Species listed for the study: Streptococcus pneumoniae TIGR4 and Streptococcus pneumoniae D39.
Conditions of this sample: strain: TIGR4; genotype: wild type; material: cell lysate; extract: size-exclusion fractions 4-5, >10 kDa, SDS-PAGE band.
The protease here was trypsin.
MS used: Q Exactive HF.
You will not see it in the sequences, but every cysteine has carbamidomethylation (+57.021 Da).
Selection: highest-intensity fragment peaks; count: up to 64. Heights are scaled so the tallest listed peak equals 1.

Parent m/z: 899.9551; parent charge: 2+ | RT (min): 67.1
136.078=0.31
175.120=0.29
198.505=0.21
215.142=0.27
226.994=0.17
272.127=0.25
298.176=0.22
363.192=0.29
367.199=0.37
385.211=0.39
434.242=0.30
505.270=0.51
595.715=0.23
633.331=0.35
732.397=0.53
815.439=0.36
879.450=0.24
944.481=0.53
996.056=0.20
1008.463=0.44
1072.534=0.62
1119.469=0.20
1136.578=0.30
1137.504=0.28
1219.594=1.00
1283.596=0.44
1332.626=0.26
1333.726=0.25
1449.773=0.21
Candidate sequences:
  ITTSLFQEM[Oxidation]VQAASTR (confidence 99%)
Modified residues: oxidation on M9
Bonds covered: 10 of 15
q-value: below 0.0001
Taxon: Streptococcus pneumoniae
Precursor neutral mass: 1797.896 Da
Order taken from the database: I1-T2, T3-L5, F6-Q7, S14-T15
Fragment matches: 175.120 y1, 215.142 b2, 298.176 b3-H2O, 363.192 y3, 385.211 b4-H2O, 434.242 y4, 505.270 y5, 633.331 y6, 732.397 y7, 815.439 y8-CH4SO, 879.450 y8, 944.481 y9-CH4SO, 1008.463 y9, 1072.534 y10-CH4SO, 1283.596 y11